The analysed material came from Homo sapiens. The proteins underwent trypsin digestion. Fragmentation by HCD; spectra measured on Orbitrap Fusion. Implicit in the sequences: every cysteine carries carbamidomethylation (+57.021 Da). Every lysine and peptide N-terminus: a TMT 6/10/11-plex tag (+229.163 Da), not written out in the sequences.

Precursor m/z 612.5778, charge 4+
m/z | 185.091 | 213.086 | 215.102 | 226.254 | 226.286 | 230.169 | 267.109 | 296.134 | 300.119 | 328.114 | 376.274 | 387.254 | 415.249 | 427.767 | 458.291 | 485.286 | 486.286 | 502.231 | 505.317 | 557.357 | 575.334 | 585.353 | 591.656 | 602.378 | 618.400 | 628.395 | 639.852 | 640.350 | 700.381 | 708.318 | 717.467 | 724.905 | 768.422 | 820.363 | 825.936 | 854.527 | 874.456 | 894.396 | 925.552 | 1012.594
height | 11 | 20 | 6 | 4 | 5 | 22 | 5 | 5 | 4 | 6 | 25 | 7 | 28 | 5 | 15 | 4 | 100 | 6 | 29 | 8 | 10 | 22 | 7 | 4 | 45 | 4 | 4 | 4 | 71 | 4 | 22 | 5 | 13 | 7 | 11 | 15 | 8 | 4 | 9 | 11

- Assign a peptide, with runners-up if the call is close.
  1. GGAAVDPDSGLEHSAHVLEK	99%

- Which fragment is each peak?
  b4 at 486.286; b6 at 700.381; y3 at 618.400; y2 at 505.317; b3 at 415.249; y1 at 376.274; b5 at 585.353; y4 at 717.467; intact tag at 230.169; internal-DP at 213.086; a4 at 458.291; y5 at 854.527; y12++ at 768.422; internal-DP-CO at 185.091; y7 at 1012.594; y13++ at 825.936; y8++ at 575.334; y14++ at 874.456; a5 at 557.357; a3 at 387.254; internal-DPD at 328.114; internal-VD at 215.102; internal-HSA at 296.134; internal-EH at 267.109; y11++ at 724.905; y5++ at 427.767; internal-PDS at 300.119; y9++ iso1 at 640.350; y9++ at 639.852

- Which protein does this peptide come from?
  Poly [ADP-ribose] polymerase 1 (PARP1, P09874), residues 529 to 548.

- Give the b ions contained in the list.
  b3, b4, b5 and b6.

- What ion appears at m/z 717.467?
  That's y4 at m/z 717.467, in other words the last 4 residues (VLEK), charge 1+.

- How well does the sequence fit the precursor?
  Error in ppm: -1.5 (calculated m/z 612.5787).